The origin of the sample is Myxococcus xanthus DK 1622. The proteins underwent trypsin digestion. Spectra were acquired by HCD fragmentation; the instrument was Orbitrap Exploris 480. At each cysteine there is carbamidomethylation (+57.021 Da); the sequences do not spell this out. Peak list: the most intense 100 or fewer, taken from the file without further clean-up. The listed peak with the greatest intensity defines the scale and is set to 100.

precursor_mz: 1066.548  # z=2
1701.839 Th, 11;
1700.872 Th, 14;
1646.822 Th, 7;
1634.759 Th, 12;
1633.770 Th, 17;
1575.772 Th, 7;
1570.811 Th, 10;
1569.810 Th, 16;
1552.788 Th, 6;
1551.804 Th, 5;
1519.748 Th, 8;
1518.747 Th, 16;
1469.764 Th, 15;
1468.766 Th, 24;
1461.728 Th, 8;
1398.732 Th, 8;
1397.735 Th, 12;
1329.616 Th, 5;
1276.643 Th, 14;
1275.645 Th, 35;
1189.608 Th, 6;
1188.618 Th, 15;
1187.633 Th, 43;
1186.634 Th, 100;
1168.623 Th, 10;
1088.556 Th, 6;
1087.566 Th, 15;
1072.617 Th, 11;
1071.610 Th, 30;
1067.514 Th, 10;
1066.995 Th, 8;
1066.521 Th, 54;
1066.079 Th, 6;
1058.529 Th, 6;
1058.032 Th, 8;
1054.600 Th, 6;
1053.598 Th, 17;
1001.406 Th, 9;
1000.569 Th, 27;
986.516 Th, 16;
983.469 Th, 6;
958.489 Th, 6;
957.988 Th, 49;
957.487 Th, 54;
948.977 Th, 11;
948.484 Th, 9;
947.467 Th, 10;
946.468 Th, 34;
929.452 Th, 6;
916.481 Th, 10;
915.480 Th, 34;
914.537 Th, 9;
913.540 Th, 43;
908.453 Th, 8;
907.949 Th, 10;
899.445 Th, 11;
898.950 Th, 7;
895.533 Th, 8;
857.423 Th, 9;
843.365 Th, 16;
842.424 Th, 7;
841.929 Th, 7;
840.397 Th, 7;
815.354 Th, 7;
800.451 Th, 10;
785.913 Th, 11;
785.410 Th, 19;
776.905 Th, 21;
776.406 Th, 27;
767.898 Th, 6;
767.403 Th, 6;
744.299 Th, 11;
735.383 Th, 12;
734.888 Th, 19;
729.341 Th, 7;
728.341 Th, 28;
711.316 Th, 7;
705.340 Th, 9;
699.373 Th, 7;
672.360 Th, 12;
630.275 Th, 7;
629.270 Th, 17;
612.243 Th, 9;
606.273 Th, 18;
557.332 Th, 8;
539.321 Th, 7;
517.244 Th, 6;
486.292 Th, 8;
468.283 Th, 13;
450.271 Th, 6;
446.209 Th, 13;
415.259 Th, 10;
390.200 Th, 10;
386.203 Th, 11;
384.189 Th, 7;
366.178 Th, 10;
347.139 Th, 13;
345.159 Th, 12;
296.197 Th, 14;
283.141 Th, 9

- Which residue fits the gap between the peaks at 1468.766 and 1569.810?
  The gap is 101.044, which matches threonine (T), residue mass 101.048.

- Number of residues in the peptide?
  It contains 21 residues.

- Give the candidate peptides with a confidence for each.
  {"VTLTAADKLSADPNATMNVSL": "99%"}

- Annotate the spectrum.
  946.47 (y9), 1575.77 (y15), 1646.82 (y16), 415.26 (b4), 486.29 (b5), 557.33 (b6), 672.36 (b7), 800.45 (b8), 913.54 (b9), 1000.57 (b10), 1071.61 (b11), 1186.63 (b12), 1397.74 (b14), 699.37 (b14 2+), 1468.77 (b15), 734.89 (b15 2+), 1569.81 (b16), 785.41 (b16 2+), 1700.87 (b17), 907.95 (b18 2+), 957.49 (b19 2+), 929.45 (y9-NH3), 296.20 (b3-H2O), 468.28 (b5-H2O), 539.32 (b6-H2O), 895.53 (b9-H2O), 1053.60 (b11-H2O), 1168.62 (b12-H2O), 1551.80 (b16-H2O), 1552.79 (b16-NH3), 776.41 (b16-H2O 2+), 841.93 (b17-H2O 2+), 898.95 (b18-H2O 2+), 899.45 (b18-NH3 2+), 948.48 (b19-H2O 2+), 1058.03 (parent-NH3 2+), 283.14 (int(PNA)), 345.16 (int(MNV)), 347.14 (int(TMN)), 384.19 (int(PNAT)), 386.20 (int(AADK)), 446.21 (int(TMNV)), 629.27 (int(PNATMN)), 630.28 (int(PNATMN) iso1), 735.38 (b15 2+ iso1), 776.91 (b16-H2O 2+ iso1), 785.91 (b16 2+ iso1), 842.42 (b17-H2O 2+ iso1), 908.45 (b18 2+ iso1), 914.54 (b9 iso1), 947.47 (y9 iso1), 948.98 (b19-H2O 2+ iso1), 957.99 (b19 2+ iso1), 958.49 (b19 2+ iso2), 1054.60 (b11-H2O iso1), 1058.53 (parent-NH3 2+ iso1), 1072.62 (b11 iso1), 1187.63 (b12 iso1), 1398.73 (b14 iso1), 1469.76 (b15 iso1), 1570.81 (b16 iso1)

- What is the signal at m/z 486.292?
  Ion: b5. m/z: 486.292. Corresponds to the first 5 residues (VTLTA), charge 1+.

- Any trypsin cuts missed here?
  The missed-cleavage count is 1, with no cut after K8.

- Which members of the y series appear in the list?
  y9, y15 and y16.

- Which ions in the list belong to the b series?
  b4, b5, b6, b7, b8, b9, b10, b11, b12, b14, b15, b16, b17, b18 and b19.